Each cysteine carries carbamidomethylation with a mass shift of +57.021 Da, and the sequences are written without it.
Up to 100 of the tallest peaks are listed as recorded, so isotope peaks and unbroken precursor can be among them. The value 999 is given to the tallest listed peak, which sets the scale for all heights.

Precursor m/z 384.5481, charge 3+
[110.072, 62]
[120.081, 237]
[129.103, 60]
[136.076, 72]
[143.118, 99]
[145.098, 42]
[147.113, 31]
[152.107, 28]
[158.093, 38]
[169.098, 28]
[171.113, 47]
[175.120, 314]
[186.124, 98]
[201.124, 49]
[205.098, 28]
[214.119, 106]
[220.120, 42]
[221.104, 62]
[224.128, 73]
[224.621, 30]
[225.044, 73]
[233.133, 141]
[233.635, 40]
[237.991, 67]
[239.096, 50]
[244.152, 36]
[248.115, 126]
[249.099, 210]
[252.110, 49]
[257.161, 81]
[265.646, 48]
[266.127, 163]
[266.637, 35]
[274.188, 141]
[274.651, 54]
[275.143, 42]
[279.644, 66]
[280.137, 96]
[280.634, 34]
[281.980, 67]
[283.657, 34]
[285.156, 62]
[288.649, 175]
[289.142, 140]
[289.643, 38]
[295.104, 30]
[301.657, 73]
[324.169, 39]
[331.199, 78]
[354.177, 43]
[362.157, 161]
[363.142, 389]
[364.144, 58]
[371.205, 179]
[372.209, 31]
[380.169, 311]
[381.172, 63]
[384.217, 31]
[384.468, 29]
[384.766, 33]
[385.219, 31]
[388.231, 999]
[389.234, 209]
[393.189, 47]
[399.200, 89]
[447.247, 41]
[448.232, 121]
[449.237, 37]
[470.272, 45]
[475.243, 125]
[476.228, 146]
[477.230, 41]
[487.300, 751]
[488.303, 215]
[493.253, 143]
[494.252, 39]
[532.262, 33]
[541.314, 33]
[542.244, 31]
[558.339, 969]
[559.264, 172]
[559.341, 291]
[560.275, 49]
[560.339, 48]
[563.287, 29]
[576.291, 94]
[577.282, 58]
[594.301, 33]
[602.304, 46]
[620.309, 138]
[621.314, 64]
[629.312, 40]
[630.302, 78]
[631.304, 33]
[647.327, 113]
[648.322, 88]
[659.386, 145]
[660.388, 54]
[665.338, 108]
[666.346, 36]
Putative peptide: QHNLTAVNVR (confidence 99%)
Modifications: none; Formula: C48H82N18O15; Error: +1.5 ppm; Bond coverage: 8 of 9; Protein: GON-4-like protein (GON4L, Q3T8J9); Organism: Homo sapiens; Precursor neutral mass: 1150.622 Da
Fragment assignments: [(175.12, "y1"), (274.19, "y2"), (388.23, "y3"), (487.30, "y4"), (244.15, "y4^2+"), (558.34, "y5"), (659.39, "y6"), (266.13, "b2"), (380.17, "b3"), (493.25, "b4"), (594.30, "b5"), (665.34, "b6"), (158.09, "y1-17"), (257.16, "y2-17"), (371.21, "y3-17"), (470.27, "y4-17"), (541.31, "y5-17"), (248.12, "b2-18"), (249.10, "b2-17"), (362.16, "b3-18"), (363.14, "b3-17"), (475.24, "b4-18"), (476.23, "b4-17"), (576.29, "b5-18"), (288.65, "b5-18^2+"), (289.14, "b5-17^2+"), (647.33, "b6-18"), (324.17, "b6-18^2+"), (143.12, "AV-28 internal"), (171.11, "AV internal"), (186.12, "VN-28 internal"), (214.12, "VN internal"), (252.11, "HN internal"), (285.16, "AVN internal"), (110.07, "H immonium"), (289.64, "b5-17^2+ isotope"), (364.14, "b3-17 isotope"), (372.21, "y3-17 isotope"), (381.17, "b3 isotope"), (389.23, "y3 isotope"), (477.23, "b4-17 isotope"), (488.30, "y4 isotope"), (494.25, "b4 isotope"), (559.34, "y5 isotope"), (660.39, "y6 isotope"), (666.35, "b6 isotope")]

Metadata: Species of origin: Homo sapiens. Proteolytic enzyme: trypsin. The peptide ions were fragmented by HCD.